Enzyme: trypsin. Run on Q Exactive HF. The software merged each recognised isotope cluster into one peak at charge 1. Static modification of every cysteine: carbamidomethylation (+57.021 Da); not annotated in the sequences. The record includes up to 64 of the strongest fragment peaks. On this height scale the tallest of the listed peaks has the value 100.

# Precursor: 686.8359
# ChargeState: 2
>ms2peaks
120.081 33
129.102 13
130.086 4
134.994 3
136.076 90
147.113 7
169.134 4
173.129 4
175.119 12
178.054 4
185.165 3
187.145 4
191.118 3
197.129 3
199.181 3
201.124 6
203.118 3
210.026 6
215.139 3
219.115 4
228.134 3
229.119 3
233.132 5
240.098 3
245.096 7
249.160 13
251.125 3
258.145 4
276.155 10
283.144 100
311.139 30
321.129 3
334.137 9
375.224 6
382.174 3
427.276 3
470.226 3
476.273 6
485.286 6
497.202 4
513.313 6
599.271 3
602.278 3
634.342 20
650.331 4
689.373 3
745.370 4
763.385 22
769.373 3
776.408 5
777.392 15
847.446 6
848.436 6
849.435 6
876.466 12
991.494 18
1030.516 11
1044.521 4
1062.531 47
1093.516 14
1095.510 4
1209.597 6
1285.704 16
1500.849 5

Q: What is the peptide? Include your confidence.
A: YFADLEGTTVEK (confidence 99%)

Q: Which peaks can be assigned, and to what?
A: imm. F = 120.08 | y(1)-H2O = 129.10 | y(1)-NH3 = 130.09 | imm. Y = 136.08 | y(1) = 147.11 | internal TV-CO = 173.13 | internal FA-CO = 191.12 | internal TV = 201.12 | internal FA = 219.12 | internal DL = 229.12 | y(2)-H2O = 258.15 | y(2) = 276.16 | a(2) = 283.14 | b(2) = 311.14 | internal FAD = 334.14 | y(3) = 375.22 | b(3) = 382.17 | y(4) = 476.27 | b(4) = 497.20 | y(6) = 634.34 | y(7)-H2O = 745.37 | y(7) = 763.39 | y(8) = 876.47 | y(9) = 991.49 | y(10)-H2O = 1044.52 | y(10) = 1062.53 | y(11) = 1209.60

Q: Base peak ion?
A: At m/z 283.144 the ion is a(2), which denotes the first 2 residues (YF), charge 1+, minus CO.